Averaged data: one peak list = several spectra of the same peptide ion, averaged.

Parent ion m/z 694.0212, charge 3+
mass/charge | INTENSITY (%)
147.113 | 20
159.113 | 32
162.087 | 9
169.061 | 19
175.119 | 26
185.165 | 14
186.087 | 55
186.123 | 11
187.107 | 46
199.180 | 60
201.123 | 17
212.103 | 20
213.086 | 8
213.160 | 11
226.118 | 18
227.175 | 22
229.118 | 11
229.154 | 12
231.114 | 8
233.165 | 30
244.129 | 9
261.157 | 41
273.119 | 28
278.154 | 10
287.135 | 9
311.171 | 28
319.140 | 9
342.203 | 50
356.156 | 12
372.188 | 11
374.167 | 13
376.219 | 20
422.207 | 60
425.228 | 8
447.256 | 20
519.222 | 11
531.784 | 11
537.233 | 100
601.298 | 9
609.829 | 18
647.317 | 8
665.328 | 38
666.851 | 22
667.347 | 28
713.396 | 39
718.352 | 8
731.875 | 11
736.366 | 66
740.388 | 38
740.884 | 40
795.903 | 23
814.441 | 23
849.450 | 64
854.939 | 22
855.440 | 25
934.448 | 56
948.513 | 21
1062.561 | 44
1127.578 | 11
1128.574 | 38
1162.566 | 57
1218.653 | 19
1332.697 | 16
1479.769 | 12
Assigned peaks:
* 147.113 = y1
* 278.154 = y2
* 422.207 = y4
* 537.233 = y5
* 665.328 = y6
* 736.366 = y7
* 849.450 = y8
* 425.228 = y8^2
* 948.513 = y9
* 1062.561 = y10
* 531.784 = y10^2
* 1218.653 = y12
* 609.829 = y12^2
* 1332.697 = y13
* 666.851 = y13^2
* 1479.769 = y14
* 740.388 = y14^2
* 854.939 = y16^2
* 187.107 = b2
* 244.129 = b3
* 372.188 = b4
* 601.298 = b6
* 519.222 = y5-H2O
* 647.317 = y6-H2O
* 718.352 = y7-H2O
* 731.875 = y14-NH3^2
* 795.903 = y15-NH3^2
* 226.118 = b3-H2O
* 159.113 = a2
* 185.165 = VL-CO internal
* 186.087 = GQ internal
* 213.160 = VL internal
* 273.119 = SGQ internal
* 287.135 = GQT internal
* 319.140 = FNG internal
* 374.167 = SGQT internal
* 667.347 = y13^2 M+1
* 740.884 = y14^2 M+1
* 855.440 = y16^2 M+1
Proposed sequence: VSGQTQFNGVNVLAKDGSMK, 99%
Modifications: none; Formula: C88H146N26O30S; Share of listed intensity explained: 61%

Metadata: Origin (species): Escherichia coli. Tandem mass spectra were obtained by HCD.